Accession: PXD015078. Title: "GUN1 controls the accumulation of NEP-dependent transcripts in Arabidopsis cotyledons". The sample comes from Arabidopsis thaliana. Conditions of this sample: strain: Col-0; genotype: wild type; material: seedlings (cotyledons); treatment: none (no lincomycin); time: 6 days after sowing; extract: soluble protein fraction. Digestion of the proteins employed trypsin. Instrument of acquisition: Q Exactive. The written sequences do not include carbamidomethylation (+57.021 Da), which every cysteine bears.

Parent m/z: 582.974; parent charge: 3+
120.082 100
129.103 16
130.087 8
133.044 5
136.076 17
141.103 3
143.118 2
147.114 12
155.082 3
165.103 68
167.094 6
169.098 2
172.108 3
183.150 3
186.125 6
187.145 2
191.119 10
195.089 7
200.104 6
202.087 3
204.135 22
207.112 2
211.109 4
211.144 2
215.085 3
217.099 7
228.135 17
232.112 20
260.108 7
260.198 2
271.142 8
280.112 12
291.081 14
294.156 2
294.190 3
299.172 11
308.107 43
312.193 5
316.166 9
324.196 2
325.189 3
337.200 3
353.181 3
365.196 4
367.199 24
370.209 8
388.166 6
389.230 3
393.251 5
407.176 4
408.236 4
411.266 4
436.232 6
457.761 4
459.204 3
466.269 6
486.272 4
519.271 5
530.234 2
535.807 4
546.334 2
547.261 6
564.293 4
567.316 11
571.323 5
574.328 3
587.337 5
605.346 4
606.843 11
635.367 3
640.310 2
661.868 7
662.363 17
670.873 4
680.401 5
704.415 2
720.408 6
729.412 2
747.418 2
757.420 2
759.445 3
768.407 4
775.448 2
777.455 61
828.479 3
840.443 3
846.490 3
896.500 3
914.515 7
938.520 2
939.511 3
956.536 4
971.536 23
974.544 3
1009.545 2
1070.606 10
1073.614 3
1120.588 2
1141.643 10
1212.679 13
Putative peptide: FCVQAAVGHPLTVYGK
Certainty: 99%
Chemical formula: C80H123N21O21S
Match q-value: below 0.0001
Measured neutral mass: 1745.900 Da
Residues whose order the peaks leave open: F1-C2
Assigned peaks: 120.08 (immonium F) | 129.10 (y1-H2O) | 130.09 (y1-NH3) | 133.04 (immonium C(cam)) | 136.08 (immonium Y) | 147.11 (y1) | 167.09 (internal GH-CO) | 172.11 (internal QA-CO) | 183.15 (internal PL-CO) | 186.13 (y2-H2O) | 195.09 (internal GH) | 200.10 (internal QA) | 204.14 (y2) | 211.14 (internal PL) | 228.14 (internal VQ) | 232.11 (internal CV-CO) | 260.11 (internal CV) | 271.14 (internal QAA) | 280.11 (a2) | 294.16 (internal VGH) | 299.17 (internal VQA) | 308.11 (b2) | 312.19 (internal PLT) | 365.20 (internal AVGH) | 367.20 (y3) | 370.21 (internal VQAA) | 388.17 (internal CVQ) | 389.23 (y7(2+)) | 407.18 (b3) | 457.76 (y8(2+)) | 459.20 (internal CVQA) | 466.27 (y4) | 486.27 (y9(2+)) | 535.81 (y10(2+)) | 567.32 (y5) | 571.32 (y11(2+)) | 574.33 (internal PLTVY) | 606.84 (y12(2+)) | 661.87 (y13-H2O(2+)) | 662.36 (y13-NH3(2+)) | 670.87 (y13(2+)) | 680.40 (y6) | 720.41 (y14(2+)) | 759.45 (y7-H2O) | 777.46 (y7) | 896.50 (y8-H2O) | 914.52 (y8) | 971.54 (y9) | 1070.61 (y10) | 1141.64 (y11) | 1212.68 (y12)